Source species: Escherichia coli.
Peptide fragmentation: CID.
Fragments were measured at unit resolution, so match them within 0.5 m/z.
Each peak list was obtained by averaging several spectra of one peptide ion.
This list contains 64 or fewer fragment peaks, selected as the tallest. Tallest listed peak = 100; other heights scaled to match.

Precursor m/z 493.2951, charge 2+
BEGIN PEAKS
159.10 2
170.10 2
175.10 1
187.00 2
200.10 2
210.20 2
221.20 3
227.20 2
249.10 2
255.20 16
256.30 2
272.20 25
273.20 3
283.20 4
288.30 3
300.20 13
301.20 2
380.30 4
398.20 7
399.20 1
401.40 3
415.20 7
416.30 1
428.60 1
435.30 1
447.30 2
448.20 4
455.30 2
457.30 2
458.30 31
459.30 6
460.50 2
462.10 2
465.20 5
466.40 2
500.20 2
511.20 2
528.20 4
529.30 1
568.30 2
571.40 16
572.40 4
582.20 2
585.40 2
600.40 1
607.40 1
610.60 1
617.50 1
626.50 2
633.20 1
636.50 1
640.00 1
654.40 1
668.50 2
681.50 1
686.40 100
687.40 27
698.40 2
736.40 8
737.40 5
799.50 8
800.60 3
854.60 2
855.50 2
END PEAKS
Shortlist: {"WIDLGLLR": 0.99}
Modifications: none; Formula: C47H76N12O11; Calculated monoisotopic mass: 984.5757 Da; Bond coverage: 6 of 7; Protein match: Probable peptidoglycan glycosyltransferase FtsW (ftsW, P0ABG4); Taxon: Escherichia coli; Order not shown by the fragments: L7-R8
Fragment ions: 272.20 a2, 288.30 y2, 300.20 b2, 398.20 b3-NH3, 399.20 b3-NH3 isotope, 401.40 y3, 415.20 b3, 416.30 b3 isotope, 458.30 y4, 459.30 y4 isotope, 528.20 b4, 529.30 b4 isotope, 571.40 y5, 572.40 y5 isotope, 686.40 y6, 687.40 y6 isotope, 698.40 b6, 799.50 y7, 800.60 y7 isotope